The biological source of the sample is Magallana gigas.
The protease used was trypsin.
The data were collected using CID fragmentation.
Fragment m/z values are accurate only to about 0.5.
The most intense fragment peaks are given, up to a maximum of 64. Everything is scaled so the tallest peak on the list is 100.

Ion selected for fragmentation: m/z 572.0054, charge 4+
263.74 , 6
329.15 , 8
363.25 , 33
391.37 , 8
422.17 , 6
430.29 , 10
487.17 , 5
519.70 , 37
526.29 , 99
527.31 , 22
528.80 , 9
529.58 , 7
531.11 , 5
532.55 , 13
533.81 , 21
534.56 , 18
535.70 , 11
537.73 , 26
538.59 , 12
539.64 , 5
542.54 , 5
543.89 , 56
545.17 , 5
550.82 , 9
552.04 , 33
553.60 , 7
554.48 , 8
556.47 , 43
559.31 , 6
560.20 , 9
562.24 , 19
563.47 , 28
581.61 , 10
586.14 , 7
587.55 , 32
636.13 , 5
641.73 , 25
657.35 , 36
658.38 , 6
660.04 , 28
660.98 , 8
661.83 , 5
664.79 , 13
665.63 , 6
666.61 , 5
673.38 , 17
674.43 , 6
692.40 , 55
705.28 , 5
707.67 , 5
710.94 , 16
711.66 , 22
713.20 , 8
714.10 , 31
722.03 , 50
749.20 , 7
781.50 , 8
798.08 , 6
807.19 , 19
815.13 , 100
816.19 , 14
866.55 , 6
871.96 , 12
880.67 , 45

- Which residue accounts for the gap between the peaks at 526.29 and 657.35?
  The residue mass of methionine (M) is 131.04, which matches the gap of 131.06.

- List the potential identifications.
  M[Oxidation]HLDM[Oxidation]NKLSPENWMYGMR (98%)

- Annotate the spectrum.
  y3	363.25
y4	526.29
y4++	263.74
y5	657.35
y11++	692.40
b9++	552.04
b11++	664.79
b12++	722.03
b13++	815.13
b14++	880.67
b14+++	587.55
b13+++ or y8++	543.89
y4 isotope	527.31
y5 isotope	658.38

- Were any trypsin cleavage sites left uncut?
  The missed-cleavage count is 1, with no cut after K7.

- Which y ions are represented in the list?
  y3, y4, y5 and y11.